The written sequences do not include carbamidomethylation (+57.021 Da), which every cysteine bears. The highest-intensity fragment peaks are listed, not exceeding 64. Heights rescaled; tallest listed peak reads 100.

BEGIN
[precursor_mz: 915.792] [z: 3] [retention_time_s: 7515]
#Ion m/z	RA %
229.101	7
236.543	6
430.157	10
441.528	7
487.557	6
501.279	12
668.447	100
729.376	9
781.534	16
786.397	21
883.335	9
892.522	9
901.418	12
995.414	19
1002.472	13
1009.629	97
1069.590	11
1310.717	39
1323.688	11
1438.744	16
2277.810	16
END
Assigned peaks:
mz,ion
229.101,internal PM
430.157,internal QGDE
668.447,y6
781.534,y7
995.414,b9
1009.629,y9
1310.717,y12
Peptide: CGFSDDTVIVNVQGDEPMIPAVIIR (fairly confident)
Mods: only the fixed ones
Formula: C119H193N31O39S2
Intensity explained: 65%
Bond coverage: 5 of 24
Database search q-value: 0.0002
Precursor neutral mass: 2744.354 Da
Stretches of unproven order: C1-I9, V10-Q13, G14-E16, P17-M18, P20-R25
Probable second peptide in the scan: NMITGAAQM(ox)DGAILVVAATDGPMPQTR, charge 3, m/z 915.79; its peaks: y4 501.279, y6 729.376, y7 786.397, y8 901.418, y9 1002.472

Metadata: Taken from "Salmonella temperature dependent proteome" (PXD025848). Source species: Salmonella enterica subsp. enterica serovar Typhimurium str. 14028S. The study examines how Salmonella Typhimurium adapts its proteome to growth outside the host, combining nutrient-rich (LB) or minimal (PCN) medium with growth temperatures from 8 °C to 37 °C. Whole-cell lysates of wild-type cultures at late-log phase were analysed by label-free quantification, with three biological replicates per condition. Each lower temperature was compared with 37 °C in the same medium. Recorded for this sample: strain: 14028s (NCTC 12023); genotype: wild type; material: whole cell lysate; treatment: growth temperature 20 °C; medium: LB medium. Digestion was done with trypsin. MS instrument: Q Exactive.